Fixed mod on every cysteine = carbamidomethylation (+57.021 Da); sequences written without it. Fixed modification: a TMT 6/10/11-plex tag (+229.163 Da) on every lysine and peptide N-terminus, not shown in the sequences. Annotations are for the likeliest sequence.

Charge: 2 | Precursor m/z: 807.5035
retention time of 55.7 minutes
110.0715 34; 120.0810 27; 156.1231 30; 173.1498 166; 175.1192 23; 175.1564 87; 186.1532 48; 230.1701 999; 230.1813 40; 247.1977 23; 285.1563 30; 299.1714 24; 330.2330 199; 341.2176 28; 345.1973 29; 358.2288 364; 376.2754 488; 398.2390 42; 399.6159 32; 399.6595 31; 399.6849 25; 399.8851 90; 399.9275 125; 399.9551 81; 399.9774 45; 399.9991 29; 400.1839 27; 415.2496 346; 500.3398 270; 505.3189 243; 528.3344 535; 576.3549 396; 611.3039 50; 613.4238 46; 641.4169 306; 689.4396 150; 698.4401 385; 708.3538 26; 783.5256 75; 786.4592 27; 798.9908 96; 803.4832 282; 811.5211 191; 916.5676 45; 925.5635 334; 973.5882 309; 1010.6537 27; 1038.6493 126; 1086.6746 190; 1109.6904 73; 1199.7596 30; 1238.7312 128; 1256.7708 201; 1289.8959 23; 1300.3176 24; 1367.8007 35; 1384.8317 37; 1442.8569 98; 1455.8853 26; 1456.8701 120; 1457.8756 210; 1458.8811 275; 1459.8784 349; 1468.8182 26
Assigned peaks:
  230.1701 intact tag
  528.3344 b(3)
  376.2754 y(1)
  576.3549 y(3)
  698.4401 b(5)
  358.2288 b(1)
  415.2496 b(2)
  925.5635 b(7)
  973.5882 y(7)
  641.4169 b(4)
  803.4832 y(5)
  500.3398 a(3)
  505.3189 y(2)
  1256.7708 y(10)
  330.2330 a(1)
  811.5211 b(6)
  1086.6746 y(8)
  689.4396 y(4)
  1238.7312 b(10)
  1038.6493 b(8)
  798.9908 parent-NH3++
  783.5256 a(6)
  1109.6904 b(9)
  613.4238 a(4)
  916.5676 y(6)
  398.2390 internal LGIN
  1199.7596 y(9)
  285.1563 internal GIN
  341.2176 internal INI
  1010.6537 a(8)
  786.4592 y(5)-NH3
  299.1714 internal NIA
Hits:
* QGLLGINIAEK [99%]
Modified residues: only the fixed ones | Chemical formula: C67[13C]8H130N16[15N]2O20 | Precursor mass error: +0.4 ppm | Bonds covered: 10 of 10 | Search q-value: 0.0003 | Protein: Long-chain specific acyl-CoA dehydrogenase, mitochondrial (Acadl, P15650) | Measured neutral mass: 1612.992 Da

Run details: Sampled organism(s): Rattus norvegicus. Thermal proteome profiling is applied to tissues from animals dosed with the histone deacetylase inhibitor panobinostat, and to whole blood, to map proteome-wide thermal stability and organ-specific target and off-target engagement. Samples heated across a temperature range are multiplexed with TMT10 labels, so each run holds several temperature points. Digestion was done with trypsin. Instrument: Q Exactive (fragmentation by HCD).